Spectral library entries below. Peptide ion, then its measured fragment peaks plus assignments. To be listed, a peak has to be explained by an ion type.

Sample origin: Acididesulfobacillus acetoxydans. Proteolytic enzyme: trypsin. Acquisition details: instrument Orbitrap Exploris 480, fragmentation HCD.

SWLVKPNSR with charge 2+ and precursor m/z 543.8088
175.120|18 "y1"
228.172|7 "VK internal"
246.125|51 "a2"
274.120|97 "b2"
301.176|10 "y5++"
387.204|48 "b3"
407.253|30 "y7++"
456.222|5 "y4-NH3"
473.249|85 "y4"
486.274|5 "b4"
584.320|5 "y5-NH3"
601.344|78 "y5"
683.389|5 "y6-NH3"
700.413|100 "y6"
813.500|81 "y7"
Estimated probability: 99%